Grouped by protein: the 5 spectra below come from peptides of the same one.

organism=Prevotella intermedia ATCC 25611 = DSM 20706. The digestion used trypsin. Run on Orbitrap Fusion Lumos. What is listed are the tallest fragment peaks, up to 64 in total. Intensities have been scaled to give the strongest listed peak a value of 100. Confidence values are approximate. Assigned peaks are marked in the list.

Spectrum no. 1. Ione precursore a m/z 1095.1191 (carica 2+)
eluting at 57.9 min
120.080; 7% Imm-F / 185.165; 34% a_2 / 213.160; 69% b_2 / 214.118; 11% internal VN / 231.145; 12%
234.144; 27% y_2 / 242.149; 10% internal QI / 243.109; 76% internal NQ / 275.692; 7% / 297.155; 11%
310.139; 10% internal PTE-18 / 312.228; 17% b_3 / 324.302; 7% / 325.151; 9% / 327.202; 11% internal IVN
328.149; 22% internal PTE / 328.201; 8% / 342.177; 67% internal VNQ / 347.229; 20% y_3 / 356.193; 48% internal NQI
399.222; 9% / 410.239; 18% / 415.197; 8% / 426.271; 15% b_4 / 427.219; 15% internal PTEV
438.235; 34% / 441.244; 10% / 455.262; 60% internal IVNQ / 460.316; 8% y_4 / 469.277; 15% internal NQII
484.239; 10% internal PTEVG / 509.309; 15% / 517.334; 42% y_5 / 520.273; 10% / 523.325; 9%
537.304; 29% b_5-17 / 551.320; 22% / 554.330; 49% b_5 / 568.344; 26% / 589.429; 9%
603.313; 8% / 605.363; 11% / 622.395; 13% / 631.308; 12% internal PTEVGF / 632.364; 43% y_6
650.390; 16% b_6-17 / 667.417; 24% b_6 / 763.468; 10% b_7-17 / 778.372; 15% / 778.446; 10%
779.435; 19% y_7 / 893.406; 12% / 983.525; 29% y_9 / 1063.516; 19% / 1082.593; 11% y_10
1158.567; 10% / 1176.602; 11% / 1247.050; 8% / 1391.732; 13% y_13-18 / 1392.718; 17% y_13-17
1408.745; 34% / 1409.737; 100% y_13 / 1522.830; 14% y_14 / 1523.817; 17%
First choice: VIVNQIIPTEVGFFN[+0.9840]GIISK
Probability: 99%

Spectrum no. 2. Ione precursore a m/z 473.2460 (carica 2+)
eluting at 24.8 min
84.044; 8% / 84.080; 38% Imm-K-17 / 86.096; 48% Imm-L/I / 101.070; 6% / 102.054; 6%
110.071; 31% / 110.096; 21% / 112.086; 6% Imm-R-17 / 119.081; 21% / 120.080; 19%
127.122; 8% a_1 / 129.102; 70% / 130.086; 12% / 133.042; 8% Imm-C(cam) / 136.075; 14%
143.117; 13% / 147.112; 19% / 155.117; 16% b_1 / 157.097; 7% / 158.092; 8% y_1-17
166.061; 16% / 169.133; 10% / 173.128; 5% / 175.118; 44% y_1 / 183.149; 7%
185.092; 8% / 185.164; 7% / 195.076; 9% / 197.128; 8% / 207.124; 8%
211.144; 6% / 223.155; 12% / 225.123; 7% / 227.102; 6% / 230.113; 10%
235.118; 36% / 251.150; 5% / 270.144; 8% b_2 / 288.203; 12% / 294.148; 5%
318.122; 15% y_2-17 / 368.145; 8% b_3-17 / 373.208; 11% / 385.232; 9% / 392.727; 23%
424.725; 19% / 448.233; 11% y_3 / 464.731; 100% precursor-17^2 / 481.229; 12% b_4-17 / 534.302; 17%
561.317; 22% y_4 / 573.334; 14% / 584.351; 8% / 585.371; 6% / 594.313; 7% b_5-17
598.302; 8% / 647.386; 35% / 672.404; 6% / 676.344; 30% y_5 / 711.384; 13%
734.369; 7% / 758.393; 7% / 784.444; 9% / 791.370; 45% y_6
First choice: [+26.0157]-KDDLIC[+57.0215]R
Probability: 90%

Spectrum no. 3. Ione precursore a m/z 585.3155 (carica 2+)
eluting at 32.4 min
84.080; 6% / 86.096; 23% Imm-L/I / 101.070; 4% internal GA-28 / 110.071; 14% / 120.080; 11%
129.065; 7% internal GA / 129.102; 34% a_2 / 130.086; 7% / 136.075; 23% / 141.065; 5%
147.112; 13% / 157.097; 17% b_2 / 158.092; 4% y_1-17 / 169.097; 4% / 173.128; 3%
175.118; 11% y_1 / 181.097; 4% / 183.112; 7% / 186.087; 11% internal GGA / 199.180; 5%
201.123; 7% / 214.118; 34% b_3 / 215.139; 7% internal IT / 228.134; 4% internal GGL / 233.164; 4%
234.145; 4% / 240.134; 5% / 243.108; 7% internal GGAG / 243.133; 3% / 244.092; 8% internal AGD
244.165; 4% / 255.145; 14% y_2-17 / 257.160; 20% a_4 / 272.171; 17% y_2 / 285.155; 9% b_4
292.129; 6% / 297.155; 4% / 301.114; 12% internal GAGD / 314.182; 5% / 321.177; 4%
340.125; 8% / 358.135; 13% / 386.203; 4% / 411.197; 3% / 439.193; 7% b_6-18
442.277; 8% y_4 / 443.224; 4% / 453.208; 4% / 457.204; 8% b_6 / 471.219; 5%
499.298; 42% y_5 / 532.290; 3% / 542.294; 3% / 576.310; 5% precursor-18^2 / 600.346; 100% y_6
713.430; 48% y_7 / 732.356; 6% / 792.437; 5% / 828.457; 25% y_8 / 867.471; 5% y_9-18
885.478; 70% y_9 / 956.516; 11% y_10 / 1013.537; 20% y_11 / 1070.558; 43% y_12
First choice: VGGAGDITGGLPR
Probability: 99%

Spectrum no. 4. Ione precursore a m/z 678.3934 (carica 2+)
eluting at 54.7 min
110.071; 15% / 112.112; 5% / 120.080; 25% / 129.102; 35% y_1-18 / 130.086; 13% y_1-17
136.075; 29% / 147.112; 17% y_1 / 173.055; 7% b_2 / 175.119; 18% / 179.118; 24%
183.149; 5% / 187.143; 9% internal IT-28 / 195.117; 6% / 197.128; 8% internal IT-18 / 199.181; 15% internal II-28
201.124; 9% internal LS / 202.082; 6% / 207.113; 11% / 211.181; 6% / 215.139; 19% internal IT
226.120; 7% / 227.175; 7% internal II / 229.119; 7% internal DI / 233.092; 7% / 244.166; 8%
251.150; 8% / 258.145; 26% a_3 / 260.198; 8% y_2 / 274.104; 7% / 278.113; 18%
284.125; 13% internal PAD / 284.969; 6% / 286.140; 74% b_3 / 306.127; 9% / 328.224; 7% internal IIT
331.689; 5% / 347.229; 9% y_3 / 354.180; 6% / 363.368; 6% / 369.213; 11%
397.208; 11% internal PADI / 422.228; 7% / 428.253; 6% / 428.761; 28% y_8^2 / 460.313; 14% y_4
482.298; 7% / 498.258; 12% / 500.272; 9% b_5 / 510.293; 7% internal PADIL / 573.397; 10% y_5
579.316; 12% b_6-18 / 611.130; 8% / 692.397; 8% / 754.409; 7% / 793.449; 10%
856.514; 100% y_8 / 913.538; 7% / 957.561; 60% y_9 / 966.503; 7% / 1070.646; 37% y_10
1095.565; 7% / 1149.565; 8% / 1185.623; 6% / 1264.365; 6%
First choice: DGIITPADILSIK
Probability: 99%

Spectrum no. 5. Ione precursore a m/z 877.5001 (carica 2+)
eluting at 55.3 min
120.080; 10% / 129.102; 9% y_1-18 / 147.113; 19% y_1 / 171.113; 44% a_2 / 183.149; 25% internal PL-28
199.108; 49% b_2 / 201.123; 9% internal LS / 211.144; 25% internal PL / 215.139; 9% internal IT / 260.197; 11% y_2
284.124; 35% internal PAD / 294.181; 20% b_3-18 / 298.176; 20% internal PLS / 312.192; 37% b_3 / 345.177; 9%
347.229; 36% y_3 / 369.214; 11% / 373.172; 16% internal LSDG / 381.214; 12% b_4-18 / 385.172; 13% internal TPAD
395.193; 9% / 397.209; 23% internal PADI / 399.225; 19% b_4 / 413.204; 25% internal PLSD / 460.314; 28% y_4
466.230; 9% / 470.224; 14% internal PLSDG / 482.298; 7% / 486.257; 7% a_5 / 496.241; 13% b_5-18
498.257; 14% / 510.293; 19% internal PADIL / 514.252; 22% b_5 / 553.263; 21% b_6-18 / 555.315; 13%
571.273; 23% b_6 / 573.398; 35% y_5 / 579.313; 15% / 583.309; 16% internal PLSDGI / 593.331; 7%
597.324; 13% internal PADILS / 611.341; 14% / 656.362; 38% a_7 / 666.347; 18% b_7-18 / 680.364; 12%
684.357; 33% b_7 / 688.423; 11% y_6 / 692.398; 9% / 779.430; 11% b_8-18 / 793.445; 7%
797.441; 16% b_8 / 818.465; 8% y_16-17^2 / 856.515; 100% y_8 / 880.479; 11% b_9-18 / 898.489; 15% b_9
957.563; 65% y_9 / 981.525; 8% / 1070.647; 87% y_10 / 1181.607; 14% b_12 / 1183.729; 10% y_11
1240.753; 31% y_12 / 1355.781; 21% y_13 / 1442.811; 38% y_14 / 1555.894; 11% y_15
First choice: TPLSDGIITPADILSIK
Probability: 99%

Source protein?
DNA-directed RNA polymerase subunit beta' (rpoC, A0A2G9IHY2).

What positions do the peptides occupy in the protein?
VIVNQIIPTEVGFFNGIISK (595-614), KDDLICR (1029-1035), VGGAGDITGGLPR (1144-1156), TPLSDGIITPADILSIK (1223-1239), DGIITPADILSIK (1227-1239).

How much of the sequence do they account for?
A total of 57 of 1454 residues (4%).